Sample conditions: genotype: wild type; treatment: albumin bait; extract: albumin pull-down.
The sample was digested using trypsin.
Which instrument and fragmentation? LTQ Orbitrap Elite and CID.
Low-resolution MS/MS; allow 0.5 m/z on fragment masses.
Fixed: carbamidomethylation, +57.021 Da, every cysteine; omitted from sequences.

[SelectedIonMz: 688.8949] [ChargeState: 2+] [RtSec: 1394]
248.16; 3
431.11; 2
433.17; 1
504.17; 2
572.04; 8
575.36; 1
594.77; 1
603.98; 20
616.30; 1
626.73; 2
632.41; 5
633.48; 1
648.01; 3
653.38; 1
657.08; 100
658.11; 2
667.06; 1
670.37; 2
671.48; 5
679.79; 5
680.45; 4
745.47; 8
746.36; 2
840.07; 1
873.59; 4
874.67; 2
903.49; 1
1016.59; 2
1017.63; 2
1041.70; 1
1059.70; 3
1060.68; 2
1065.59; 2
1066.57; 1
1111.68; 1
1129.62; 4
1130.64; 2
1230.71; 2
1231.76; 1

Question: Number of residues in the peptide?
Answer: The peptide is 13 residues long.

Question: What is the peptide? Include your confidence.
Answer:
* AVM[Oxidation]GEKIGTLITK, high, 99%

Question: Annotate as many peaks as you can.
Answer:
y2 +TK: 248.16
y5 +TLI: 575.36
y7 +IG: 745.47
y8 +K: 873.59
y10 +GE: 1059.70
y11²⁺ +M[Oxidation]: 603.98
b5: 504.17
b9: 903.49
b10 +L: 1016.59
b11 +I: 1129.62
b12 +T: 1230.71
precursor-H2O²⁺: 679.79
y7 M+1: 746.36
y8 M+1: 874.67
y10 M+1: 1060.68
b11 M+1: 1130.64
b12 M+1: 1231.76

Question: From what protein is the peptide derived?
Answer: Uridylate kinase (pyrH, P65935), residues 228 to 240.

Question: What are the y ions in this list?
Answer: y2, y5, y7, y8, y10 and y11.